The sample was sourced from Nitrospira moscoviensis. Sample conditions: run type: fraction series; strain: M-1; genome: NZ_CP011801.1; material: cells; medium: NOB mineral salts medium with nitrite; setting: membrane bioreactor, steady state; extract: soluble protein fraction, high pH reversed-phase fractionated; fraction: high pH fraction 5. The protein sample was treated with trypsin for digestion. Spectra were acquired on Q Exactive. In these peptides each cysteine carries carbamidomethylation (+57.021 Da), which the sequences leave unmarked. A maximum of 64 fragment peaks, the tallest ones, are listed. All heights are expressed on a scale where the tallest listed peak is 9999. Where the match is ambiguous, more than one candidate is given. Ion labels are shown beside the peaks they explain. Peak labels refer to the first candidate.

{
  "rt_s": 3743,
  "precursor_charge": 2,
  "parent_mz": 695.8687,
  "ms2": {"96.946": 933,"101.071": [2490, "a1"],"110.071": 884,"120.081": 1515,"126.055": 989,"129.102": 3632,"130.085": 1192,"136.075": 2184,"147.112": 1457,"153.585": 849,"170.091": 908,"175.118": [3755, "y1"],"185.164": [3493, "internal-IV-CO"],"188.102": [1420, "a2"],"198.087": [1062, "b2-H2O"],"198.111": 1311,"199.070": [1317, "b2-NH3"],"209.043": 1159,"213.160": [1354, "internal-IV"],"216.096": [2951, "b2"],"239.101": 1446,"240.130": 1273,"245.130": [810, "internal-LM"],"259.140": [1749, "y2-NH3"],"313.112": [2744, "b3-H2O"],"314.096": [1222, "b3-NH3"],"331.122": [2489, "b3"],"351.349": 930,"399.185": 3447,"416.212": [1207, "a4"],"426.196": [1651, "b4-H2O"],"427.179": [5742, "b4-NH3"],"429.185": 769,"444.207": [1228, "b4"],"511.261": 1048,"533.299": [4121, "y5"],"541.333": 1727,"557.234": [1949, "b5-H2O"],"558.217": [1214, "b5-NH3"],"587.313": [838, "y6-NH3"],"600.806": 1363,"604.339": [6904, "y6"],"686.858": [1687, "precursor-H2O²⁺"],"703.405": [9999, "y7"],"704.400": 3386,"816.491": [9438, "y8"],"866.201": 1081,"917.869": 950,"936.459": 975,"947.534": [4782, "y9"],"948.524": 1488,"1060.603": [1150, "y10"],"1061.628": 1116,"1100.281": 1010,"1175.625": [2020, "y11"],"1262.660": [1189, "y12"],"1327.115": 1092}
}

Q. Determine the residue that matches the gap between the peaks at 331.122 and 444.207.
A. Difference 113.085, in line with leucine or isoleucine (L/I) (residue mass 113.084).

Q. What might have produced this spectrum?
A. QSDLMIVAGTVTR (99%)

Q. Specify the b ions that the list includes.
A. b2, b3 and b4.

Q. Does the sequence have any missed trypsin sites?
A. No site was missed.

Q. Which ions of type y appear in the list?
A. y1, y5, y6, y7, y8, y9, y10, y11 and y12.